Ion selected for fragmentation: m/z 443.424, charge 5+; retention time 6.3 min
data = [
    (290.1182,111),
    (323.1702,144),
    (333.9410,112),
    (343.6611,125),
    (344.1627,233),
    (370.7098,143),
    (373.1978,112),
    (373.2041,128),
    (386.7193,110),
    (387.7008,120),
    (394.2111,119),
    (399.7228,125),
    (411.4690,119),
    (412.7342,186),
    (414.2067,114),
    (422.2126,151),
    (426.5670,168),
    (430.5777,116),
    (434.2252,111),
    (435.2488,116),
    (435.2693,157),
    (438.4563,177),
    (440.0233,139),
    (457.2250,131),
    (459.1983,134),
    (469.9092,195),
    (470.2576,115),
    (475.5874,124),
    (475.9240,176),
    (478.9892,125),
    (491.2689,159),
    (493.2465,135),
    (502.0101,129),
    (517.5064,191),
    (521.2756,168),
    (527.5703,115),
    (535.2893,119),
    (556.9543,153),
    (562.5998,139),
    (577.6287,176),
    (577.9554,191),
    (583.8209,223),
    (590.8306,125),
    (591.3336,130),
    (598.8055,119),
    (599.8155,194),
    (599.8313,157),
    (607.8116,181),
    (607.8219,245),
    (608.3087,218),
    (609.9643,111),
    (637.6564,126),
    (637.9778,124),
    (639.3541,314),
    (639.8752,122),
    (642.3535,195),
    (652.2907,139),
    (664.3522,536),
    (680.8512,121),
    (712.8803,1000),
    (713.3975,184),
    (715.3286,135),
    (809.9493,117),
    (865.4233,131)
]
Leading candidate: KSSYEGHPLSEERRPSPKE
Probability correct: 0.90
Monoisotopic mass: 2212.0873 Da | Cleavages seen: 8 of 18 | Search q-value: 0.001 | Species: Mus musculus | Observed mass: 2212.084 Da | Stretches of unproven order: K1-S3, Y4-G6, S10-E12, R14-S16, P17-E19
Fragment matches:
* 373.2041 = y3
* 713.3975 = y6
* 435.2488 = y7(2+)
* 607.8116 = y10(2+)
* 664.3522 = y11(2+)
* 712.8803 = y12(2+)
* 475.5874 = y12(3+)
* 521.2756 = y13(3+)
* 637.6564 = y16(3+)
* 652.2907 = b6
* 491.2689 = y8-17(2+)
* 598.8055 = y10-18(2+)
* 865.4233 = y15-18(2+)
* 440.0233 = precursor-17(5+)
* 475.9240 = y12(3+) 13C
* 608.3087 = y10(2+) 13C

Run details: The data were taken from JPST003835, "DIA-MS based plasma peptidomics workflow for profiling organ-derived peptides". Taxonomy: Mus musculus. The sample: material: hippocampus; extract: endogenous peptide extract. Which protease was used? None; the peptides were measured undigested. Acquired on timsTOF HT.